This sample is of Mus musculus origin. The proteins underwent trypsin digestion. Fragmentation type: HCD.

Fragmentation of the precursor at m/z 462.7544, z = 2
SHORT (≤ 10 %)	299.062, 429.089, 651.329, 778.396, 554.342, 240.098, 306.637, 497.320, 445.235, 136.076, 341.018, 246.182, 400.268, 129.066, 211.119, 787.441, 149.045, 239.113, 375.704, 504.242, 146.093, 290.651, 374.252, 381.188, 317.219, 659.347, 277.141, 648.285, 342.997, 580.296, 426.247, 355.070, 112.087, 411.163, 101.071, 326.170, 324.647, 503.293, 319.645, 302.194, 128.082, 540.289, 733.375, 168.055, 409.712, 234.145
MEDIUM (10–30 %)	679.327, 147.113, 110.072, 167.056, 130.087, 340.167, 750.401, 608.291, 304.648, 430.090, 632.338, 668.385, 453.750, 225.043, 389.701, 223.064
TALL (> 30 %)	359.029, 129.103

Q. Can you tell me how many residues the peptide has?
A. Length: 8 residues.

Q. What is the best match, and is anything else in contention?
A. HRNAEAVK (90%)

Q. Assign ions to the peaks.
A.
* 110.072 = immonium H
* 112.087 = immonium R-NH3
* 129.103 = y1-H2O
* 130.087 = y1-NH3
* 147.113 = y1
* 246.182 = y2
* 277.141 = b2-NH3
* 304.648 = b5++
* 317.219 = y3
* 340.167 = b6++
* 381.188 = b7-NH3++
* 389.701 = b7++
* 453.750 = p-H2O++
* 580.296 = a5
* 608.291 = b5
* 651.329 = a6
* 679.327 = b6
* 750.401 = a7
* 778.396 = b7
* 787.441 = y7
Further peaks fit a co-eluting peptide: QQNGPPRK (2+), giving y3 400.268, y4 497.320, y5 554.342, y6 668.385